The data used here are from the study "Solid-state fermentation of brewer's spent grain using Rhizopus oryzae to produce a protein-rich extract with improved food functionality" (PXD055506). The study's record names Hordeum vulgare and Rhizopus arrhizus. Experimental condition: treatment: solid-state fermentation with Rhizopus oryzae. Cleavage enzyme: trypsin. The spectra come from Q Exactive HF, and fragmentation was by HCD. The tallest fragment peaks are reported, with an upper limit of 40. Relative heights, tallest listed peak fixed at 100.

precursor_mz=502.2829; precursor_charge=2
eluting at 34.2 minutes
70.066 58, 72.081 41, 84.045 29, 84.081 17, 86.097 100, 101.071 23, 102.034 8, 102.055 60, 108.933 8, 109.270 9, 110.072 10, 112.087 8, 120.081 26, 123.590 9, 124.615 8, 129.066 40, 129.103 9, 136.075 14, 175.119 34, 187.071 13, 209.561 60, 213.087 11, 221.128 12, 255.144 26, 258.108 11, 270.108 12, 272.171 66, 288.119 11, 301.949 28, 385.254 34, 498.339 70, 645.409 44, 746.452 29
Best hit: AGETFLIPR (99%)
Intensity explained: 74% | Backbone bonds with an ion: 7 of 8 | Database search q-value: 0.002 | Neutral mass: 1002.551 Da
Peaks accounted for: imm P 70.066 | imm E-H2O 84.045 | imm L/I 86.097 | a2 101.071 | imm E 102.055 | imm R-NH3 112.087 | imm F 120.081 | b2 129.066 | y1 175.119 | int. GE 187.071 | y2-NH3 255.144 | b3 258.108 | int. GET-H2O 270.108 | y2 272.171 | int. GET 288.119 | y3 385.254 | y4 498.339 | y5 645.409 | y6 746.452